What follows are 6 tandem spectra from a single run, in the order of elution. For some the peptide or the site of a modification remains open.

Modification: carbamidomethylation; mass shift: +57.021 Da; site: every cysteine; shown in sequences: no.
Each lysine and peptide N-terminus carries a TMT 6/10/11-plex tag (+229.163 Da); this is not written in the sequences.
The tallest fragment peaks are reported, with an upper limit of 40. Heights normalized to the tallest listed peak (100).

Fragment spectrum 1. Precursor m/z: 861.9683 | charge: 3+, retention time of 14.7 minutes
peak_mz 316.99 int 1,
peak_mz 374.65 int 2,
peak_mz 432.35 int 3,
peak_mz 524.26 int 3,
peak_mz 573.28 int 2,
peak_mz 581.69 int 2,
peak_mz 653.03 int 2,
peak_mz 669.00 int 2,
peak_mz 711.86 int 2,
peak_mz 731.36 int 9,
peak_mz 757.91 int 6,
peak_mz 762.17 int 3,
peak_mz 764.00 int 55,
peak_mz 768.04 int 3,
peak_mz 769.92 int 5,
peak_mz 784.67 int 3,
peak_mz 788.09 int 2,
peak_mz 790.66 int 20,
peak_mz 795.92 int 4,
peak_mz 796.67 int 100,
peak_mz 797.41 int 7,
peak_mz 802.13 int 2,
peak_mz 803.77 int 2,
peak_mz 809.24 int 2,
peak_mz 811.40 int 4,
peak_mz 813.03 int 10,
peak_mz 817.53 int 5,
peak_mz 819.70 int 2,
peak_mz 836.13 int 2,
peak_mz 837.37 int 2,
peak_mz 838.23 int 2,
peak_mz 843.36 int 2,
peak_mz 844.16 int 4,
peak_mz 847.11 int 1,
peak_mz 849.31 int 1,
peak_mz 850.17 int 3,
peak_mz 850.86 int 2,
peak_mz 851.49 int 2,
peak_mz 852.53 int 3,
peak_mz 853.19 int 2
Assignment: DAS[Phospho]S[Phospho]DS[Phospho]EYDS[Phospho]DDDRTK, low; alternatively DAS[Phospho]S[Phospho]DSEY[Phospho]DS[Phospho]DDDRTK, very low; alternatively DAS[Phospho]SDS[Phospho]EY[Phospho]DS[Phospho]DDDRTK, very low; alternatively DASS[Phospho]DS[Phospho]EY[Phospho]DS[Phospho]DDDRTK, very low
Localization is not certain.
Ions assigned (top candidate):
y5++: 432.35
y7-H3PO4++: 524.26
y4-NH3+: 731.36
b10++: 803.77
y11-H3PO4++: 811.40

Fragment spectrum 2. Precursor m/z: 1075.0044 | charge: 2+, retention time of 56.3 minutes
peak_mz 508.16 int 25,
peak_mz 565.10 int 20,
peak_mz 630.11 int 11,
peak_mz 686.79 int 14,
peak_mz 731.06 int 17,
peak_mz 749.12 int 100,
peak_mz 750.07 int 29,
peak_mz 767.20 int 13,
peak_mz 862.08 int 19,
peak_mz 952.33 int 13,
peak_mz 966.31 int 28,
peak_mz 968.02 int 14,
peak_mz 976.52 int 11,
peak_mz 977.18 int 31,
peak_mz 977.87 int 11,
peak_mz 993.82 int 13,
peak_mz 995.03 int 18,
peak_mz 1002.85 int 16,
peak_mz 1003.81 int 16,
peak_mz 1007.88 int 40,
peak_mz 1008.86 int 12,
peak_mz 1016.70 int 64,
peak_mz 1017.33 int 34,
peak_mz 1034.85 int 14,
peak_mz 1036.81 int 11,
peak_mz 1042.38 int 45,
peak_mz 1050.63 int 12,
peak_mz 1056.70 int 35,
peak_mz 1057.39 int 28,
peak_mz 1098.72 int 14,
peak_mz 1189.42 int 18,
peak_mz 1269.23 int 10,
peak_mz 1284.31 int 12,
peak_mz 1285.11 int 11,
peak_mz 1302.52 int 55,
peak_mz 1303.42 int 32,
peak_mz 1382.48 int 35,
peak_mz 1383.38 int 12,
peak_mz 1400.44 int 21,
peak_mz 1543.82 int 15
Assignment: TLS[Phospho]QSSESGTLPSGPPGHT, very low; alternatively TLSQS[Phospho]SESGTLPSGPPGHT, very low; alternatively T[Phospho]LSQSSESGTLPSGPPGHT, very low; alternatively TLSQSS[Phospho]ESGTLPSGPPGHT, very low
Localization is not certain.
Ions assigned (top candidate):
y5+: 508.16
y6+: 565.10
y8+: 749.12
y8+ isotope: 750.07
y9+: 862.08
b18-H3PO4++: 966.31
b7+: 1042.38
b10-H3PO4+: 1189.42
b11-H3PO4+: 1302.52
b11-H3PO4+ isotope: 1303.42
b11-H2O+: 1382.48
b11-H2O+ isotope: 1383.38
b11+: 1400.44

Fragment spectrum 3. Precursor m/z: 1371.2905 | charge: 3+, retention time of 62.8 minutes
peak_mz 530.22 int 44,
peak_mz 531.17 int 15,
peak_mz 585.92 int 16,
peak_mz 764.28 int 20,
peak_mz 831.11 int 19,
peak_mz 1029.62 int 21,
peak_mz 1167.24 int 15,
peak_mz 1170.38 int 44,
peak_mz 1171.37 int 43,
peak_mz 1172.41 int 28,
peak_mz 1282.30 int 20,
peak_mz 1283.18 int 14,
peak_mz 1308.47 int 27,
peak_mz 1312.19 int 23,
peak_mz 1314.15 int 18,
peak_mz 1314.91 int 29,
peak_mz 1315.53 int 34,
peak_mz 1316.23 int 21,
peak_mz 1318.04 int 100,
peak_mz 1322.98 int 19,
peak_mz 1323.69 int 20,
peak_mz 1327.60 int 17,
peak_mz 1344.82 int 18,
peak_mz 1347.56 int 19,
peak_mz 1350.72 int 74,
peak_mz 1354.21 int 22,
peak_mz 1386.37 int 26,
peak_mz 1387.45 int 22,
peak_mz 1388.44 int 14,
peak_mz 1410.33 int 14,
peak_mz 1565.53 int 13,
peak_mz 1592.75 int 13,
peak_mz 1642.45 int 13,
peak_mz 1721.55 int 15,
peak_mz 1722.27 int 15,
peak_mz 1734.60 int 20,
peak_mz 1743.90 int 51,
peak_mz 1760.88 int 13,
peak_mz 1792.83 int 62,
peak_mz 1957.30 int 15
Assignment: GQN[Deamidated]GEDLSTGGAS[Phospho]PSAEGEPM[Oxidation]SESLVQPGHDSEATK, low; alternatively GQNGEDLSTGGAS[Phospho]PSAEGEPM[Oxidation]SESLVQPGHDSEATK picked at isotope +1, very low
Deamidation and a 13C precursor both add about 1 Da.
Ions assigned (top candidate):
b3+: 530.22
b3+ isotope: 531.17
y9++: 585.92
y5+: 764.28
b6+: 831.11
y17++: 1029.62
y9+: 1170.38
y23++: 1314.91
b13-H3PO4+: 1386.37
b13-H3PO4+ isotope: 1387.45
b16-H2O+: 1721.55

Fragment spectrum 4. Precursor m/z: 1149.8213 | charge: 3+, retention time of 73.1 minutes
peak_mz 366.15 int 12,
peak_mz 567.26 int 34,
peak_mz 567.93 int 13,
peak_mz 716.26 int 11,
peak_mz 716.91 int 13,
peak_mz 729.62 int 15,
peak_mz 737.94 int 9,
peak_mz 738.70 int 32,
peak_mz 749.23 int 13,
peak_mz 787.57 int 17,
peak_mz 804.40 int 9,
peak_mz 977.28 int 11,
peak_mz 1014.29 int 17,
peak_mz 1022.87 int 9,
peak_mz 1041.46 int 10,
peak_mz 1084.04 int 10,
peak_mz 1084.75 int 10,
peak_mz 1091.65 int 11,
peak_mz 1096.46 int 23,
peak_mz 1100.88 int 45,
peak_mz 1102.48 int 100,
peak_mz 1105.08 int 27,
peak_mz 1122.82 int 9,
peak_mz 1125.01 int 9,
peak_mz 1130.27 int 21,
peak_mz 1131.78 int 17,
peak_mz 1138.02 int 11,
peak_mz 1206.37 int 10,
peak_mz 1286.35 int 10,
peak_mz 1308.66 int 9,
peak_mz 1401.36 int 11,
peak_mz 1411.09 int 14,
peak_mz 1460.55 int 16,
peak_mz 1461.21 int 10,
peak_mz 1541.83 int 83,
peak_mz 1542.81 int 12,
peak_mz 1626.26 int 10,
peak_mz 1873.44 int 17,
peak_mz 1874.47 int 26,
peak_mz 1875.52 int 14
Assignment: GPAGSPCEEGDDVEEDGTS[Phospho]DLRDEASSVTR picked at isotope +1, very low; alternatively GPAGSPCEEGDDVEEDGT[Phospho]SDLRDEASSVTR picked at isotope +1, very low; alternatively GPAGS[Phospho]PCEEGDDVEEDGTSDLRDEASSVTR picked at isotope +1, very low
Localization is not certain.
Ions assigned (top candidate):
b2-H2O+: 366.15
y10++: 567.26
y14-H3PO4++: 738.70
y7+: 749.23
y14++: 787.57
y18-H2O++: 1014.29
b9-H2O+: 1096.46
b11+: 1286.35
b12+: 1401.36
b16+: 1873.44

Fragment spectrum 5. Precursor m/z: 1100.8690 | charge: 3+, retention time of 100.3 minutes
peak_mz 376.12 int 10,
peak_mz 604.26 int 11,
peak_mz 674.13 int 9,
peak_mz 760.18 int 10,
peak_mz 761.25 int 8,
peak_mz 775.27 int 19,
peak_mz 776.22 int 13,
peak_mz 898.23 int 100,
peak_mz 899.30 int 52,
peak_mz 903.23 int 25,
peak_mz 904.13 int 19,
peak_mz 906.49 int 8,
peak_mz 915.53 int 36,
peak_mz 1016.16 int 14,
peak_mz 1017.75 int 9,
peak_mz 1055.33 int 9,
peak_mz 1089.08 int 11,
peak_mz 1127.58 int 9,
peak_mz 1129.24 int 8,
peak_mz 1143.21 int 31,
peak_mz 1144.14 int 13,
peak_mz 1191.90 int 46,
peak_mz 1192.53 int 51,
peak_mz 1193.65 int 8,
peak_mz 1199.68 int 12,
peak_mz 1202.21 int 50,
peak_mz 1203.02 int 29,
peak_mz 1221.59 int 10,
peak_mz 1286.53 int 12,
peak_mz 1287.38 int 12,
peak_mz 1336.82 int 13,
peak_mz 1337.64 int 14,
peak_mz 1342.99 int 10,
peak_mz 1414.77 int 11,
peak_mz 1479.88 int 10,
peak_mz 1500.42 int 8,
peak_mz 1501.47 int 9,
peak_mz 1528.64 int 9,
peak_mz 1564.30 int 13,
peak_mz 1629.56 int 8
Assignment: PVQDTQPPES[Phospho]PVENSEQLLQTNSGAVAR, medium; alternatively PVQDTQPPESPVENS[Phospho]EQLLQTNSGAVAR, very low
Localization is not certain.
Ions assigned (top candidate):
y7+: 674.13
y8+: 775.27
b6+: 898.23
b6+ isotope: 899.30
y9+: 903.23
y9+ isotope: 904.13
y10+: 1016.16
y11+: 1129.24
b18++: 1143.21
b19++: 1199.68
y22++: 1202.21
b9+: 1221.59
b23++: 1414.77
b26++: 1528.64

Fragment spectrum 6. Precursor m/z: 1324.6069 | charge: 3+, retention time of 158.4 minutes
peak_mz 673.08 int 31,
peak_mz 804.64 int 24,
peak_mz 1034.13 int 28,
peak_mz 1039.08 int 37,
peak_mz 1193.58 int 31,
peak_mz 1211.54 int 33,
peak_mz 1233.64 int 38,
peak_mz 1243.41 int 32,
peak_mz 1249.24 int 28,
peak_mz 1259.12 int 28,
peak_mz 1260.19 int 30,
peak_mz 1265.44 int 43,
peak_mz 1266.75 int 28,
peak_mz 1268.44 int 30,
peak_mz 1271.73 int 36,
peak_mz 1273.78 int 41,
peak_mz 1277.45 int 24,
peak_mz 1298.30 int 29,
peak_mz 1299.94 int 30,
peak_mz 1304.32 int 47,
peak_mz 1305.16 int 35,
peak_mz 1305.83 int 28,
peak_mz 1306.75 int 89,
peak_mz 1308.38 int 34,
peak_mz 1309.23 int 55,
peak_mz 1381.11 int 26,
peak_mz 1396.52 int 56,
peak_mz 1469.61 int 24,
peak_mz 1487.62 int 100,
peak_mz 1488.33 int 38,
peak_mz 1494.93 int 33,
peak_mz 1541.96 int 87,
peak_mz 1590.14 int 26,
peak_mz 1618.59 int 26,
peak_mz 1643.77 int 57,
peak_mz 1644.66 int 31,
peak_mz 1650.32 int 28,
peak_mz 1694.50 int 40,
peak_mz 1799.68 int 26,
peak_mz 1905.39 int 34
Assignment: STST[Phospho]PNVHMVSTTAPMDSSLMQFTAQSFSTDAAGR picked at isotope +1, very low; alternatively STSTPNVHMVSTTAPMDSS[Phospho]LMQFTAQSFSTDAAGR picked at isotope +1, very low; alternatively STSTPNVHMVSTTAPMDS[Phospho]SLMQFTAQSFSTDAAGR picked at isotope +1, very low; alternatively STS[Phospho]TPNVHMVSTTAPMDSSLMQFTAQSFSTDAAGR picked at isotope +1, very low
Localization is not certain.
Ions assigned (top candidate):
b17++: 1034.13
y12+: 1211.54
b21++: 1243.41
b22-H2O++: 1298.30
y25++: 1304.32
b23++: 1381.11
y14-NH3+: 1469.61
y28++: 1488.33
b31++: 1799.68

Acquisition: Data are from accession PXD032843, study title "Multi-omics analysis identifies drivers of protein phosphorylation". organism=Mus musculus. Conditions of this sample: strain: Collaborative Cross strains (mixed in multiplex); material: liver; treatment: fasted 6 hours; extract: Fe-NTA phosphopeptide enrichment; multiplexed samples: male and female mice of 58 Collaborative Cross strains plus pooled reference. Proteins were cut into peptides with trypsin. Dissociation method: CID. Fragments were measured at unit resolution, so match them within 0.5 m/z.